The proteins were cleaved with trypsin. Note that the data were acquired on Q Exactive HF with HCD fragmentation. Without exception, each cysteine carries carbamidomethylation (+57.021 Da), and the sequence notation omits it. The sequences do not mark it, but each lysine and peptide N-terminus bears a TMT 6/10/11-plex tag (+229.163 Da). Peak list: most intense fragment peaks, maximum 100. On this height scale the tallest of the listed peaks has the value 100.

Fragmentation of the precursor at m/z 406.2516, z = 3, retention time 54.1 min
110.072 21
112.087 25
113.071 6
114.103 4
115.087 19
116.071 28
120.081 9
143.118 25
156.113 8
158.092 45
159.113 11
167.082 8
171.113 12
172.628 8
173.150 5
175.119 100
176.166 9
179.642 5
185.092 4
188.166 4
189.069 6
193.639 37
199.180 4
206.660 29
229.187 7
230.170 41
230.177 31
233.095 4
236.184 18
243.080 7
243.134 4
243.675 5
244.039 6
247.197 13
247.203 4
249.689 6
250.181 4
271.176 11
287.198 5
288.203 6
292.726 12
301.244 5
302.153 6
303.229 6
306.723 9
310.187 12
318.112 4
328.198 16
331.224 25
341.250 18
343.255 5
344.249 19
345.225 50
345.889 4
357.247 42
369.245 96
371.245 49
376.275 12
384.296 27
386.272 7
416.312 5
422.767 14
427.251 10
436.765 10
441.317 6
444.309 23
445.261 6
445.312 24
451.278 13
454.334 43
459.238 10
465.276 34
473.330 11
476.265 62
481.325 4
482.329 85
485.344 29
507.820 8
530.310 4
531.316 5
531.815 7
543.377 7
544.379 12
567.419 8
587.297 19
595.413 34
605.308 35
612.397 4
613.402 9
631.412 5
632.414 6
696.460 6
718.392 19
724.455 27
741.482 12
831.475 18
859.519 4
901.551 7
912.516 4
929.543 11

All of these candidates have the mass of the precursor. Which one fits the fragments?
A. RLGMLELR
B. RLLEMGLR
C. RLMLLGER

Option: B; peptide: RLLEMGLR.

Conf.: near certain
Ion assignments:
175.12  y1+
482.33  b2-NH3+
476.27  y4+
345.23  y3+
371.25  b4++
158.09  y1-NH3+
230.17  whole tag
193.64  b1++
605.31  y5+
465.28  b6++
595.41  b3-NH3+
724.46  b4-NH3+
112.09  immonium R-NH3
143.12  internal GL-CO
718.39  y6+
587.30  y5-H2O+
831.48  y7+
328.20  y3-NH3+
171.11  internal GL
741.48  b4+
929.54  b6+
271.18  y2-NH3+
459.24  y4-NH3+
436.77  b5++
306.72  b3++
901.55  a6+
386.27  b1+
288.20  y2+
189.07  internal MG
302.15  internal MGL
912.52  b6-NH3+
243.13  internal LE
318.11  internal EMG
250.18  b2++